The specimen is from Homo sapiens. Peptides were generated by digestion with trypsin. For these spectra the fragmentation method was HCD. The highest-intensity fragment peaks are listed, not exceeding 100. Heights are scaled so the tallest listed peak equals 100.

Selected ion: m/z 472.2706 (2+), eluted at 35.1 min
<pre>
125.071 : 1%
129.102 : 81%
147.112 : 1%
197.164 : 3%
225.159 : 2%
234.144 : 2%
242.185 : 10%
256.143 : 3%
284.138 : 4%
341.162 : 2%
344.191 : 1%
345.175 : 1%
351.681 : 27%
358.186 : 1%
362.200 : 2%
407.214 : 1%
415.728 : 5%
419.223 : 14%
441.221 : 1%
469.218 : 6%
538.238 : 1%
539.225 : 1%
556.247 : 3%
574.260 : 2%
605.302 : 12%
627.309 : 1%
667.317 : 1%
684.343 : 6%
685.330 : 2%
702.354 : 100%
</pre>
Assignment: LKPWGQSK
Assignment confidence: 99%
Share of listed intensity explained: 95%
Backbone bonds with an ion: 7 of 7
Source protein: Nucleolar and spindle-associated protein 1 (NUSAP1, Q9BXS6)
Location: 377-384
Taxon: Homo sapiens
Measured neutral mass: 942.527 Da
Order not shown by the fragments: none
Ions assigned:
129.102,y1-H2O
147.112,y1
225.159,b2-NH3
234.144,y2
242.185,b2
256.143,internal PW-CO
284.138,internal PW
341.162,internal PWG
344.191,y3-H2O
345.175,y3-NH3
351.681,y6++
362.200,y3
407.214,y7-NH3++
415.728,y7++
419.223,y4
469.218,internal PWGQ
556.247,internal PWGQS
605.302,y5
684.343,y6-H2O
685.330,y6-NH3
702.354,y6